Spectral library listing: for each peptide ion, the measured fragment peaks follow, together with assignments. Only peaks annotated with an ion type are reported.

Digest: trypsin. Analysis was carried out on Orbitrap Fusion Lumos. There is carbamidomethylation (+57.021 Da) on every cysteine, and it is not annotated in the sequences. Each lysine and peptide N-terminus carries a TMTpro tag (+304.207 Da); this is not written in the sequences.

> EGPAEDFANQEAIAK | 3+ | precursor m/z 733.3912
120.081 = 28% [imm(F)]; 235.107 = 4% [internal-DF-CO]; 243.108 = 9% [internal-NQ]; 245.076 = 4% [internal-ED]; 258.108 = 6% [internal-QE]; 263.103 = 3% [internal-DF]; 305.214 = 5% [tag ion]; 314.145 = 3% [internal-ANQ]; 329.145 = 4% [internal-QEA]; 372.151 = 8% [internal-NQE]
434.257 = 19% [b1]; 451.320 = 50% [y1]; 491.278 = 18% [b2]; 522.357 = 100% [y2]; 631.374 = 4% [a4]; 635.441 = 39% [y3]; 641.358 = 3% [b4-H2O]; 659.368 = 32% [b4]; 706.478 = 38% [y4]; 760.418 = 3% [a5]
788.410 = 26% [b5]; 817.510 = 3% [y5-H2O]; 835.520 = 16% [y5]; 885.427 = 7% [b6-H2O]; 903.437 = 86% [b6]; 946.551 = 3% [y6-NH3]; 963.582 = 3% [y6]; 1022.508 = 5% [a7]; 1032.490 = 4% [b7-H2O]; 1050.505 = 32% [b7]
1093.549 = 3% [a8]; 1103.531 = 4% [b8-H2O]; 1121.542 = 30% [b8]; 1235.586 = 14% [b9]
Probability: 0.99